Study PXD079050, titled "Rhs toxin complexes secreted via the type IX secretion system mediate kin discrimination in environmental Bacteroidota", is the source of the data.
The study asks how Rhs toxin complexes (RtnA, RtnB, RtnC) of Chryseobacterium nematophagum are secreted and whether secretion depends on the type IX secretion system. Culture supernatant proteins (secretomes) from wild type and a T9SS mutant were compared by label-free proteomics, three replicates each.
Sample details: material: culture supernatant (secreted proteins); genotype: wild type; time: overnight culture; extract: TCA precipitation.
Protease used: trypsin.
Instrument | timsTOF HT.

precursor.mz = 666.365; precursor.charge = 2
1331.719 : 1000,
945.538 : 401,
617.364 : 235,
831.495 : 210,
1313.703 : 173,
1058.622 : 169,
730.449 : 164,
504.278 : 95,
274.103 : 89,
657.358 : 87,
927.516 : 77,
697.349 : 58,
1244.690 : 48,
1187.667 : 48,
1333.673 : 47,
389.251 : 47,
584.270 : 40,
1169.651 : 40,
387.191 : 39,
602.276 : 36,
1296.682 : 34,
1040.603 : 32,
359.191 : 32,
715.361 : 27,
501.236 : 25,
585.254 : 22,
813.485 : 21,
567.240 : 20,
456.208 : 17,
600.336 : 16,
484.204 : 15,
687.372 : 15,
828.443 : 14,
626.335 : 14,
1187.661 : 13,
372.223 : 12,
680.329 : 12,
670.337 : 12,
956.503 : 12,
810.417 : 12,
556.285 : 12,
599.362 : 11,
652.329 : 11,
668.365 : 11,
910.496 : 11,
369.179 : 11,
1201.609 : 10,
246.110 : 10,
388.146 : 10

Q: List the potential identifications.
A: SGQ(deam)INTIIDNKK
Confidence in the match: 99%
Next best: none found

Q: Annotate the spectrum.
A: 389.251 is y3, 504.278 is y4, 617.364 is y5, 730.449 is y6, 831.495 is y7, 945.538 is y8, 1058.622 is y9, 1187.661 is y10, 1244.690 is y11, 274.103 is b3, 387.191 is b4, 501.236 is b5, 602.276 is b6, 715.361 is b7, 828.443 is b8, 372.223 is y3-NH3, 599.362 is y5-H2O, 600.336 is y5-NH3, 813.485 is y7-H2O, 927.516 is y8-H2O, 1040.603 is y9-H2O, 1169.651 is y10-H2O, 369.179 is b4-H2O, 484.204 is b5-NH3, 584.270 is b6-H2O, 585.254 is b6-NH3, 697.349 is b7-H2O, 246.110 is a3, 359.191 is a4, 687.372 is a7, 657.358 is parent-H2O^2+, 1331.719 is parent

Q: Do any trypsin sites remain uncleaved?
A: 1 missed: after K11.

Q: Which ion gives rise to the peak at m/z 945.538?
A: At m/z 945.538: y8, corresponding to the last 8 residues (NTIIDNKK), charge 1+.